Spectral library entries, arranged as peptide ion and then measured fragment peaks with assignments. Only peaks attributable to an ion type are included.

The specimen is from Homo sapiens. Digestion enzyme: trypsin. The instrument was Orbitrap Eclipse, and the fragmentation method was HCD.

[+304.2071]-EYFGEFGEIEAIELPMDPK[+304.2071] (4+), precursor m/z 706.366
BEGIN PEAKS
548.37, 10000 y2;
930.45, 6118 b5;
120.08, 4651 immonium F;
451.32, 3450 y1;
274.69, 3022 y2^2;
344.13, 2769 int. PMD;
597.32, 2585 b2;
1263.58, 2452 b8;
801.41, 2111 b4;
434.26, 1951 b1;
744.39, 1934 b3;
891.49, 1860 y5;
243.13, 1653 int. EI;
187.07, 1471 int. GE;
663.40, 1357 y3;
314.17, 1249 int. IEA;
334.14, 1190 int. FGE;
201.11, 1151 int. PM-CO;
1077.52, 1116 b6;
446.25, 839 y5^2;
305.21, 733 intact tag;
201.09, 714 int. EA;
215.14, 712 int. EI-CO;
1134.54, 706 b7;
902.46, 650 a5;
157.13, 611 int. AI-CO;
443.21, 595 int. EIEA;
205.10, 594 int. FG;
229.10, 589 int. PM;
185.13, 485 int. AI;
794.44, 460 y4
END PEAKS
Chance of being right: 99%

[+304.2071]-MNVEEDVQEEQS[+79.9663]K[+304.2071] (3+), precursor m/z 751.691
BEGIN PEAKS
1022.48, 10000 b6;
649.37, 6973 b3;
550.30, 6699 b2;
520.34, 4482 y2-H3PO4;
778.41, 4265 b4;
451.32, 3359 y1;
241.08, 3110 int. EE-H2O;
436.25, 2715 b1;
648.40, 2153 y3-H3PO4;
305.21, 2004 intact tag;
621.37, 1558 a3;
1122.55, 1526 b7 M+1;
1121.54, 1475 b7;
777.44, 1406 y4-H3PO4;
906.48, 1362 y5-H3PO4;
356.11, 1306 int. EED-H2O;
258.11, 1284 int. QE;
907.45, 1282 b5;
240.10, 1172 int. QE-H2O;
618.32, 1138 y2;
245.08, 1020 int. ED;
227.07, 872 int. ED-H2O;
259.09, 851 int. EE;
374.12, 793 int. EED;
364.69, 738 y3-H2O^2
END PEAKS
Chance of being right: 99%

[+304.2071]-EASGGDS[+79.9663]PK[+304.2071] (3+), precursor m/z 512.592
BEGIN PEAKS
451.32, 10000 y1;
434.26, 4285 b1;
274.69, 3621 y2^2;
505.29, 2822 b2;
548.37, 2791 y2;
706.37, 2524 b5;
305.21, 2375 intact tag;
366.71, 2227 y4-H3PO4^2;
649.35, 2020 b4;
592.32, 1736 b3;
890.41, 942 b7-H3PO4;
406.26, 899 a1;
574.32, 564 b3-H2O
END PEAKS
Chance of being right: 99%

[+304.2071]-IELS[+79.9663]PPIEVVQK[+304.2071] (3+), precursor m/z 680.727
BEGIN PEAKS
729.45, 10000 b4-H3PO4;
451.32, 9392 y1;
579.38, 7751 y2;
678.45, 5034 y3;
562.35, 3499 y2-NH3;
547.34, 3475 b2;
418.30, 3205 b1;
826.50, 2834 b5-H3PO4;
340.19, 1962 int. PIE;
437.24, 1824 int. PPIE;
906.56, 1718 y5;
305.21, 1674 intact tag;
777.51, 1648 y4;
1165.67, 1308 b8-H3PO4;
607.38, 1173 y8^2;
660.42, 1080 b3
END PEAKS
Chance of being right: 99%

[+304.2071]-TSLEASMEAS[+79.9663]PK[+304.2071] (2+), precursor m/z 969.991
BEGIN PEAKS
548.37, 10000 y2;
921.00, 8740 parent-H3PO4^2;
735.42, 4336 b4;
1153.57, 3440 b8;
893.49, 3096 b6;
1293.63, 2966 b10-H3PO4;
806.45, 2781 b5;
688.43, 2727 y4-H3PO4;
606.38, 2090 b3;
406.26, 2048 b1;
451.32, 1985 y1;
305.21, 1897 intact tag;
493.29, 1578 b2;
1035.54, 1564 y7-H3PO4;
617.39, 1445 y3-H3PO4;
1224.61, 1367 b9;
1024.53, 1229 b7;
1006.52, 1219 b7-H2O;
948.51, 1058 y6-H3PO4;
1106.58, 1010 y8-H3PO4;
875.48, 918 b6-H2O;
817.47, 789 y5-H3PO4;
578.38, 735 a3
END PEAKS
Chance of being right: 99%